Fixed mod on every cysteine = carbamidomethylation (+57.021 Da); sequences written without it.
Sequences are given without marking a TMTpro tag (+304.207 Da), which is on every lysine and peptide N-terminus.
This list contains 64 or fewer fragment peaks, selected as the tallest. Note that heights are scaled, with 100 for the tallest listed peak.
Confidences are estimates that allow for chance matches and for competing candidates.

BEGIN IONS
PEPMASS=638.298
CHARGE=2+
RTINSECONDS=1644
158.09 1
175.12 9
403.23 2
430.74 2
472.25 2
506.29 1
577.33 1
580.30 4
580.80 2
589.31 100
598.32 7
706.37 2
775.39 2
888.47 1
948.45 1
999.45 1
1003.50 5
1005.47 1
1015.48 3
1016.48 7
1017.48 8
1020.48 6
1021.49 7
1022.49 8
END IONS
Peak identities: 175.12 is y1 +R, 403.23 is y3 +LD, 506.29 is b2 +SN, 577.33 is b3 +A, 706.37 is b4 +E, 158.09 is y1-NH3, 472.25 is y4-H3PO4, 775.39 is b5-H3PO4, 888.47 is b6-H3PO4, 1003.50 is b7-H3PO4, 589.31 is p-H3PO4++
Best candidate: SNAES(+79.97)LDR
Confidence in the match: 0.99
Modifications: phosphorylation on S5; Formula: C42[13C]7H84N13[15N]2O22P; Calculated mass: 1274.5829 Da; Intensity explained: 69%; Bonds covered: 5 of 7; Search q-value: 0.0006; Protein match: Uridine-cytidine kinase-like 1 (UCKL1, Q9NWZ5); Taxon: Homo sapiens; Observed mass: 1274.581 Da; Order not shown by the fragments: S1-N2, L6-D7

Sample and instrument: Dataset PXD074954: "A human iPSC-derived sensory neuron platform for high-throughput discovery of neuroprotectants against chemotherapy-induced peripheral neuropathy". Organism: Homo sapiens. Conditions of this sample: run type: fraction series; extract: Fe-NTA phosphopeptide enrichment; fraction: 17. The peptides come from proteins digested with trypsin. Spectra were recorded on Orbitrap Ascend using HCD fragmentation.